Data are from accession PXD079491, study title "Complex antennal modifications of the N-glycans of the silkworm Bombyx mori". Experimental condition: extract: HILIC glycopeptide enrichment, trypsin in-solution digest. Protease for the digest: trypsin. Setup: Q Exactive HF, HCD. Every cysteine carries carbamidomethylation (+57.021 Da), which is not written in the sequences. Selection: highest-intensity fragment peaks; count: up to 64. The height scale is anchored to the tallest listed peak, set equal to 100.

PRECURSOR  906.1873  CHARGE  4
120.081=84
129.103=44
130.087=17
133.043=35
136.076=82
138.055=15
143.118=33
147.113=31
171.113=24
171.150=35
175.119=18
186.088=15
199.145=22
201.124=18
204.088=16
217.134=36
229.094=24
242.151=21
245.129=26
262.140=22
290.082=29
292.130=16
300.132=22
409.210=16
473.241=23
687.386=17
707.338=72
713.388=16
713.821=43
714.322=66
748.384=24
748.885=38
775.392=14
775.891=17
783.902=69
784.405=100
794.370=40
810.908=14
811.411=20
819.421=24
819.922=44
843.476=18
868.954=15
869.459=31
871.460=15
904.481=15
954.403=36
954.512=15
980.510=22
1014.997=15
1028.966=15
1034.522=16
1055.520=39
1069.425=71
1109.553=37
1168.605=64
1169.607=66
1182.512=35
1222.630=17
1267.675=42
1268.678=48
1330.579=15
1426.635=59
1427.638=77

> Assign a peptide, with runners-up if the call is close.
VVESLGHFDALVNNAAVAVCEPFLDCSPSNFDK
Match probability: 99%

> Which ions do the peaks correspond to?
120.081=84 imm F
129.103=44 y1-H2O
130.087=17 y1-NH3
133.043=35 imm C(cam)
136.076=82 none
138.055=15 none
143.118=33 internal LG-CO
147.113=31 y1
171.113=24 internal LG
171.150=35 a2
175.119=18 none
186.088=15 internal NA
199.145=22 b2
201.124=18 internal SL
204.088=16 none
217.134=36 internal PF-CO
229.094=24 internal NN
242.151=21 internal AAV
245.129=26 internal PF
262.140=22 y2
290.082=29 internal CE
292.130=16 none
300.132=22 internal NNA
409.210=16 y3
473.241=23 internal PFLD
687.386=17 none
707.338=72 y6
713.388=16 none
713.821=43 y12++
714.322=66 y12++ isotope
748.384=24 b14++
748.885=38 b14++ isotope
775.392=14 b15-NH3++
775.891=17 b15-NH3++ isotope
783.902=69 b15++
784.405=100 b15++ isotope
794.370=40 y7
810.908=14 b16-NH3++
811.411=20 b16-NH3++ isotope
819.421=24 b16++
819.922=44 b16++ isotope
843.476=18 none
868.954=15 b17++
869.459=31 b8
871.460=15 none
904.481=15 b18++
954.403=36 y8
954.512=15 none
980.510=22 none
1014.997=15 none
1028.966=15 none
1034.522=16 none
1055.520=39 b10
1069.425=71 y9
1109.553=37 none
1168.605=64 b11
1169.607=66 b11 isotope
1182.512=35 y10
1222.630=17 none
1267.675=42 b12
1268.678=48 b12 isotope
1330.579=15 none
1426.635=59 y12
1427.638=77 y12 isotope

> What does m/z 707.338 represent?
The peak at m/z 707.338 belongs to y6, i.e. the last 6 residues (PSNFDK), charge 1+.

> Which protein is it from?
Ketoreductase domain-containing protein (A0A8R1WJE0), residues 70 to 102.